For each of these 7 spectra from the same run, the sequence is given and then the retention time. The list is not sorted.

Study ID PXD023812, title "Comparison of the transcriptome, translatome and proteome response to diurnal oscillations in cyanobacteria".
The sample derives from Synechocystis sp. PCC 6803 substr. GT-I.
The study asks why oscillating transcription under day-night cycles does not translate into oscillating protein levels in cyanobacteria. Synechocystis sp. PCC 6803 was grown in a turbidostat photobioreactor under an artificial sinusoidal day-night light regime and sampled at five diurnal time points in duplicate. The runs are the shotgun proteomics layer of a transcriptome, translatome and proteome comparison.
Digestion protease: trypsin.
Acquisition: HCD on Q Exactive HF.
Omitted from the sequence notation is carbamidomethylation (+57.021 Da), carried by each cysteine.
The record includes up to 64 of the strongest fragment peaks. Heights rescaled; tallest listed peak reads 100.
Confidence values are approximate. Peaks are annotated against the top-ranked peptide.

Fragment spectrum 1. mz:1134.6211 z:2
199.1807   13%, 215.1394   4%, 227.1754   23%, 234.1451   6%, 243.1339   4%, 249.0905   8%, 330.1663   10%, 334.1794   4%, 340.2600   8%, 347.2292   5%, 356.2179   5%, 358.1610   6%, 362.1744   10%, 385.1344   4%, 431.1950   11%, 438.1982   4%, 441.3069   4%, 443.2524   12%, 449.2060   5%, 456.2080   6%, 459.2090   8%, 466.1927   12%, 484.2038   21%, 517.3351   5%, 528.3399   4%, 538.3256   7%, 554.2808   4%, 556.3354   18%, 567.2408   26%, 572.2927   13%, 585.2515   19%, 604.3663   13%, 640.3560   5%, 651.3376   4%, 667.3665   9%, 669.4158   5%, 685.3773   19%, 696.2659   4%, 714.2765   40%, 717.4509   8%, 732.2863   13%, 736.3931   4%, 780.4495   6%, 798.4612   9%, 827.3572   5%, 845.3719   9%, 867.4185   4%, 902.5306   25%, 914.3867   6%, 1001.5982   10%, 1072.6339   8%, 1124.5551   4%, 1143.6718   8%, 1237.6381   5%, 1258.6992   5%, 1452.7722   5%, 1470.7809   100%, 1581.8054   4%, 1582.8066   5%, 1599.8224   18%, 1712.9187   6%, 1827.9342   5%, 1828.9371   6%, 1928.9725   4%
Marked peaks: 1470.7809 is y15, 902.5306 is y9, 227.1754 is b2, 556.3354 is b5, 1599.8224 is y16, 604.3663 is y6, 199.1807 is a2, 443.2524 is internal LLTD, 330.1663 is internal LTD, 1001.5982 is y10, 798.4612 is b7, 1072.6339 is y11, 1143.6718 is y12, 459.2090 is internal TDLE, 340.2600 is b3, 717.4509 is y7, 538.3256 is b5-H2O, 1828.9371 is y18 isotope, 234.1451 is y2, 1712.9187 is y17, 358.1610 is internal DLE, 780.4495 is b7-H2O, 669.4158 is b6, 347.2292 is y3, 1582.8066 is y16-NH3, 1827.9342 is y18, 1258.6992 is y13, 1452.7722 is y15-H2O, 517.3351 is y5, 215.1394 is internal LT, 441.3069 is b4, 1928.9725 is y19, 528.3399 is a5, 243.1339 is internal LE, 1581.8054 is y16-H2O
Interpretation: ILLTDLEPDDAAVGQISGLISK (confident, 99%)
tR = 65.2 min

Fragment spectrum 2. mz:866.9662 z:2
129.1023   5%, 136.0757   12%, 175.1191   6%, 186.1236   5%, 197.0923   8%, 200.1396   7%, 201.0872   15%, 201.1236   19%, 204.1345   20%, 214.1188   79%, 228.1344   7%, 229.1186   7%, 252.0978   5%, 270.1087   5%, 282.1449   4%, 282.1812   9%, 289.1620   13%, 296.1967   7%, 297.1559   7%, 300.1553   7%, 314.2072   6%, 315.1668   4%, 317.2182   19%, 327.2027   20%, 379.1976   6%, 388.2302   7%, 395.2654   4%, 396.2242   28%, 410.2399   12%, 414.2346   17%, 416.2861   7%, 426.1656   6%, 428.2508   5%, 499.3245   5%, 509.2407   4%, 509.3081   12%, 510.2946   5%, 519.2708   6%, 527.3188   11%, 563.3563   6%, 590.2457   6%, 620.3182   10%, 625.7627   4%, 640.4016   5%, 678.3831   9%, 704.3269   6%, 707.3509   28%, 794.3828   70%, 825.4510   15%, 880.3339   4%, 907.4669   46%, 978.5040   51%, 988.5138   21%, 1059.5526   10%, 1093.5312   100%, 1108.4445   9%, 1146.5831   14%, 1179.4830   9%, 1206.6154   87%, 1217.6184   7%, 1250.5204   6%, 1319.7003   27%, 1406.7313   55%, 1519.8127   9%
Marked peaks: 1093.5312 is y10, 1206.6154 is y11, 214.1188 is b2, 794.3828 is y7, 1406.7313 is y13, 978.5040 is y9, 907.4669 is y8, 396.2242 is b4-H2O, 707.3509 is y6, 1319.7003 is y12, 327.2027 is b3, 201.1236 is internal IS, 414.2346 is b4, 289.1620 is y2, 509.3081 is b5-H2O, 527.3188 is b5, 620.3182 is y5, 1519.8127 is y14, 197.0923 is b2-NH3, 228.1344 is internal NI, 200.1396 is internal NI-CO, 296.1967 is internal ISL-H2O, 297.1559 is internal NIS-H2O, 388.2302 is y3, 519.2708 is y4, 314.2072 is internal ISL, 175.1191 is y1, 186.1236 is a2, 499.3245 is a5, 640.4016 is b6, 428.2508 is internal NISL, 510.2946 is b5-NH3, 315.1668 is internal NIS
Interpretation: VNISLLDALSSTMVNR (confident, 99%)
Likely co-fragmented peptide: EVASGLM(+15.99)SSDDAAEASAYFDFVIGK [z=3] - 204.1345 is y2, 229.1186 is b2, 300.1553 is b3, 317.2182 is y3, 416.2861 is y4, 563.3563 is y5, 678.3831 is y6, 704.3269 is b7, 825.4510 is y7, 988.5138 is y8, 1059.5526 is y9, 1108.4445 is b11, 1146.5831 is y10, 1179.4830 is b12, 1217.6184 is y11, 1250.5204 is b13
tR = 63.9 min

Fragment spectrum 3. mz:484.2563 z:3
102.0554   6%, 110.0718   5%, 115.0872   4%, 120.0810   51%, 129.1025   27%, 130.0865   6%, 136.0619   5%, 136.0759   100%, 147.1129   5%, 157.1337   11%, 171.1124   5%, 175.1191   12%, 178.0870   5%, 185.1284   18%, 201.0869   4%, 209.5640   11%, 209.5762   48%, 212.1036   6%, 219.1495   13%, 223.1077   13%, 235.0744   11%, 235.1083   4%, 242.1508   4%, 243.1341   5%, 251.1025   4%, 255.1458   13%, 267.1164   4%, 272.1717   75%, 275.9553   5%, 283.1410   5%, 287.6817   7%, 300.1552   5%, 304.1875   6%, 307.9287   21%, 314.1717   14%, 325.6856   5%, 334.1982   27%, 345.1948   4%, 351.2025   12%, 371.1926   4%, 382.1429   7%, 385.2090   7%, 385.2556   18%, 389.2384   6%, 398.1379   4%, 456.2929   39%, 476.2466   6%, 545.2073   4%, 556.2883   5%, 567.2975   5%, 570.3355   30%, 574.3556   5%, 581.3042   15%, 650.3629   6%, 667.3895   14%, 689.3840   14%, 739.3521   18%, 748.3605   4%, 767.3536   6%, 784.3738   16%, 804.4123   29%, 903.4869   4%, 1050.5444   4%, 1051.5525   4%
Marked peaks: 272.1717 is y2, 120.0810 is F immonium, 456.2929 is y4, 570.3355 is y5, 334.1982 is y6(2+), 385.2556 is y3, 784.3738 is b7, 667.3895 is y6, 255.1458 is y2-NH3, 175.1191 is y1, 650.3629 is y6-NH3, 767.3536 is b7-NH3, 325.6856 is y6-NH3(2+), 556.2883 is b5, 110.0718 is H immonium, 283.1410 is internal PNA, 235.1083 is b2
Interpretation: FSLHANNPNAIPR (confident, 99%)
tR = 30.1 min

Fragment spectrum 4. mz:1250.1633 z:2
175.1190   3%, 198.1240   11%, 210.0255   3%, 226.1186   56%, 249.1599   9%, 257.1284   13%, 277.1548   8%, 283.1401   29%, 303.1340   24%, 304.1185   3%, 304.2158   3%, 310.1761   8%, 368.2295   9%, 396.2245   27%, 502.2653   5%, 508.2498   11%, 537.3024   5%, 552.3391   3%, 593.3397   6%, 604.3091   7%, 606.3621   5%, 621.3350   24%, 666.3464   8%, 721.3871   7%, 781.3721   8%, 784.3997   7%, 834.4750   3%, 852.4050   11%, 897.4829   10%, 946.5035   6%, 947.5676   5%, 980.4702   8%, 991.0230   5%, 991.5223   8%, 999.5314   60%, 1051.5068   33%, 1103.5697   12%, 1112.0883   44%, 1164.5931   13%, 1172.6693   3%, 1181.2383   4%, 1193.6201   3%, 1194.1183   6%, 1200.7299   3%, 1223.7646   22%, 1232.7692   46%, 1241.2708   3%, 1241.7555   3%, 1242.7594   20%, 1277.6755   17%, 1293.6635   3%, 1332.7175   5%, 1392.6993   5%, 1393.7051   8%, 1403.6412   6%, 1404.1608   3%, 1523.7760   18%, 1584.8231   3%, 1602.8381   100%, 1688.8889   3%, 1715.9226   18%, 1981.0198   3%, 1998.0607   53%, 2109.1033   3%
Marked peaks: 1602.8381 is y14, 999.5314 is y18(2+), 226.1186 is internal PQ, 1998.0607 is y18, 1112.0883 is y20(2+), 1051.5068 is y9, 283.1401 is internal QPG, 396.2245 is internal PGQL, 621.3350 is internal PQPGQL, 1715.9226 is y15, 1277.6755 is y11, 1164.5931 is y10, 1103.5697 is y20-NH3(2+), 852.4050 is y7, 198.1240 is internal PQ-CO, 508.2498 is internal PQPGQ, 897.4829 is b8, 249.1599 is a2, 277.1548 is b2, 1393.7051 is y12 isotope, 666.3464 is y5, 980.4702 is y8, 781.3721 is y6, 991.5223 is y18-NH3(2+) isotope, 310.1761 is y2, 784.3997 is b7, 1194.1183 is y21(2+) isotope, 1392.6993 is y12, 606.3621 is internal PGQLPL, 991.0230 is y18-NH3(2+), 537.3024 is y4, 502.2653 is b4, 1981.0198 is y18-NH3, 552.3391 is internal PLDLI, 1193.6201 is y21(2+), 1584.8231 is y14-H2O, 2109.1033 is y19-NH3
Interpretation: LYPQPGQLPLDLIAQADENLYK (confident, 99%)
tR = 68.9 min

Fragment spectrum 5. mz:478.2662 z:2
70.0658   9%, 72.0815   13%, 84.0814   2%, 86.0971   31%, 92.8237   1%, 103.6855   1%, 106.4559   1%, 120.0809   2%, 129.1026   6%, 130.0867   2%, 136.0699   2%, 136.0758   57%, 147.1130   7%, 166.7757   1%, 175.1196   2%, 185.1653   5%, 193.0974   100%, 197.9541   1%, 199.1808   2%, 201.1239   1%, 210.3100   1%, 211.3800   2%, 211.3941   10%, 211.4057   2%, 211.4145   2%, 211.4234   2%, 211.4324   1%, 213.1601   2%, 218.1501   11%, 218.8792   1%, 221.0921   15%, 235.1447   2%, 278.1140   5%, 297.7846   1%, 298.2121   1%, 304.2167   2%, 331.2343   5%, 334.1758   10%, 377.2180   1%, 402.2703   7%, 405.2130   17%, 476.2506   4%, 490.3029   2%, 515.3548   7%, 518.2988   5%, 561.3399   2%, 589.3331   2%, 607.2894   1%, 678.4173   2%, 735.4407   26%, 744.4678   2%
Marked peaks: 193.0974 is a2, 136.0758 is Y immonium, 86.0971 is L/I immonium, 735.4407 is y7, 405.2130 is internal GYLA, 221.0921 is b2, 218.1501 is y2, 334.1758 is internal GYL, 515.3548 is y5, 402.2703 is y4, 147.1130 is y1, 129.1026 is y1-H2O, 331.2343 is y3, 278.1140 is b3, 678.4173 is y6, 84.0814 is K-NH3 immonium, 130.0867 is y1-NH3, 607.2894 is b6-H2O, 201.1239 is y2-NH3, 298.2121 is internal LAI
Interpretation: GYGYLAIAK (confident, 99%)
tR = 38.1 min

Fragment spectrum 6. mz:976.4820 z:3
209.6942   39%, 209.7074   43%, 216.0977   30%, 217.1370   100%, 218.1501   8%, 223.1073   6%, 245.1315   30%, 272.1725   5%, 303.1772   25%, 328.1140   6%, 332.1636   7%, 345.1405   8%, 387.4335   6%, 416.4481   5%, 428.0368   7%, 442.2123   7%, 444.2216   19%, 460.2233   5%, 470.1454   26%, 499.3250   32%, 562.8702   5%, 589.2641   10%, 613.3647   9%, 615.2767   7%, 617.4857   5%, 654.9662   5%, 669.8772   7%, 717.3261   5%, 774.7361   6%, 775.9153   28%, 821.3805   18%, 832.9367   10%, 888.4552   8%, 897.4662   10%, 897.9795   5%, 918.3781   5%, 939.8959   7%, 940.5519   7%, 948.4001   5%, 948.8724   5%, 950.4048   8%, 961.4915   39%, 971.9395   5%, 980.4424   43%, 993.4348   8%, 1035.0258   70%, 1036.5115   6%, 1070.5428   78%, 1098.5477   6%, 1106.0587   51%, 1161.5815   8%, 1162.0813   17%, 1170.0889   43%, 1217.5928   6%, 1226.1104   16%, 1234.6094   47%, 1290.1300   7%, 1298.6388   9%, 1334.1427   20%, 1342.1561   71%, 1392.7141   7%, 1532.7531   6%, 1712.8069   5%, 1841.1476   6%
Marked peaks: 217.1370 is a2, 1070.5428 is y19(2+), 1342.1561 is y24(2+), 1035.0258 is y18(2+), 1106.0587 is y20(2+), 1234.6094 is y22(2+), 1170.0889 is y21(2+), 961.4915 is y17(2+), 499.3250 is y5, 216.0977 is internal SQ, 245.1315 is b2, 775.9153 is y14(2+), 1162.0813 is y21-NH3(2+) isotope, 1226.1104 is y22-NH3(2+), 589.2641 is b5, 832.9367 is y15(2+), 1298.6388 is y23(2+), 613.3647 is y6, 345.1405 is internal SQE, 888.4552 is y16-NH3(2+), 1161.5815 is y21-NH3(2+), 218.1501 is y2, 442.2123 is b4-H2O, 669.8772 is y12(2+), 940.5519 is y9, 1290.1300 is y23-NH3(2+), 332.1636 is b3, 717.3261 is b6, 460.2233 is b4
Interpretation: MISQEQAAFEQNPDRQNVEVNPALAK (confident, 99%)
tR = 37.3 min

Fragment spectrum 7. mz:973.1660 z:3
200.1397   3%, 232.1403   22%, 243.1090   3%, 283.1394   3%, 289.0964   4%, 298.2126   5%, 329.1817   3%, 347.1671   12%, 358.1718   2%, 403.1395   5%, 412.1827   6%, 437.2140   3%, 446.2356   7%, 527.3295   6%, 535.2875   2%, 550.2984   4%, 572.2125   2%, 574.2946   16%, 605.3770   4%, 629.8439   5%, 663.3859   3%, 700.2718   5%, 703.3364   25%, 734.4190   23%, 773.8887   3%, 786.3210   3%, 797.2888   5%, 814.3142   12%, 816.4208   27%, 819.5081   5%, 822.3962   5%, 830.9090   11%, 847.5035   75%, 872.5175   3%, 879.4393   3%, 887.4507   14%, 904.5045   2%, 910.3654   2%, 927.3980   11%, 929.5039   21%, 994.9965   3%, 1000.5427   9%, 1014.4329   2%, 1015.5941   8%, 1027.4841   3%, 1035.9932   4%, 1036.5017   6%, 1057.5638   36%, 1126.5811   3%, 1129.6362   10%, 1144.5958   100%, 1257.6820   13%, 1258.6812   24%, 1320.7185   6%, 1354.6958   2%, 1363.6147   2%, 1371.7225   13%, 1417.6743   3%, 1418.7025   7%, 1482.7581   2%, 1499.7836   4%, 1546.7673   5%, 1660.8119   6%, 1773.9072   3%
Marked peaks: 1144.5958 is y11, 847.5035 is b8, 1057.5638 is y10, 816.4208 is y7, 703.3364 is y6, 1258.6812 is b12, 734.4190 is b7, 232.1403 is y2, 929.5039 is y8, 574.2946 is y5, 887.4507 is b16(2+), 1257.6820 is y12, 1371.7225 is y13, 347.1671 is y3, 830.9090 is b15(2+), 1129.6362 is b11, 1000.5427 is y9, 1015.5941 is b10, 1418.7025 is b13, 446.2356 is y4, 412.1827 is internal PANE, 1036.5017 is y19(2+) isotope, 1660.8119 is b15, 298.2126 is b3, 700.2718 is internal PANECQ, 819.5081 is a8, 1546.7673 is b14, 629.8439 is b12(2+), 822.3962 is b15-NH3(2+), 403.1395 is internal CQN, 289.0964 is internal CQ, 1499.7836 is y14, 605.3770 is b6, 1035.9932 is y19(2+), 437.2140 is internal LGHE, 283.1394 is internal PAN, 243.1090 is internal QN, 994.9965 is b19(2+), 773.8887 is b14(2+), 1126.5811 is y11-H2O, 329.1817 is internal ISGA, 1773.9072 is b16, 1027.4841 is y19-NH3(2+), 1482.7581 is y14-NH3, 1354.6958 is y13-NH3, 572.2125 is internal PANEC
Interpretation: LAILGHEIPANECQNISGALLEQVDGR (confident, 99%)
tR = 56.7 min